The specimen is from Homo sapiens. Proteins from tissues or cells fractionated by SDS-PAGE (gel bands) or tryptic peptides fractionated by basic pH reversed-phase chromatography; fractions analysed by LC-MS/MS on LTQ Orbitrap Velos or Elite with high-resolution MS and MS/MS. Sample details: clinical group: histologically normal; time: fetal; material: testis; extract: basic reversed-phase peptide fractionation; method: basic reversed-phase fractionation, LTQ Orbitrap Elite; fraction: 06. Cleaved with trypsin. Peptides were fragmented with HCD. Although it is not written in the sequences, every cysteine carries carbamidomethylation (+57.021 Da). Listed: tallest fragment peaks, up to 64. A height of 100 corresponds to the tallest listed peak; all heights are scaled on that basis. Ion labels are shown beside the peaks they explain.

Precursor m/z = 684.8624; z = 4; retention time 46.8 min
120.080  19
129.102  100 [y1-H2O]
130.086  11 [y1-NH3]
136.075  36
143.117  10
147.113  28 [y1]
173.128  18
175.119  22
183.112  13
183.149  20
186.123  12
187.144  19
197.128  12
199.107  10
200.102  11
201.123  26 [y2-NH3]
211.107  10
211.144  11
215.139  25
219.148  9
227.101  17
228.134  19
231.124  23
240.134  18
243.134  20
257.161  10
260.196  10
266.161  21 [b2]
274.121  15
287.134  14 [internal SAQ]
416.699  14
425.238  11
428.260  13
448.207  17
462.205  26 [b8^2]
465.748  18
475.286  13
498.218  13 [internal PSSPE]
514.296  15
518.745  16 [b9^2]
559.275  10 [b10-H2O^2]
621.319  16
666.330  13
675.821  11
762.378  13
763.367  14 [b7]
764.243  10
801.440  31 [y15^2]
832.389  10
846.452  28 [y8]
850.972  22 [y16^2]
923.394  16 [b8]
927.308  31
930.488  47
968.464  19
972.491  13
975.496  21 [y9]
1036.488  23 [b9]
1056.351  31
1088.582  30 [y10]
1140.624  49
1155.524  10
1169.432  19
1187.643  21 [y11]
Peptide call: KHPSSPECLVSAQKVLEGSELELAK 90%
PTMs: only the fixed ones
Elemental formula: C118H198N32O40S
Calculated monoisotopic mass: 2735.4164 Da
Precursor mass error: +1.5 ppm
From protein: Nuclear mitotic apparatus protein 1 (NUMA1, Q14980)
Residues: 73-97
Taxon: Homo sapiens
Observed mass: 2735.420 Da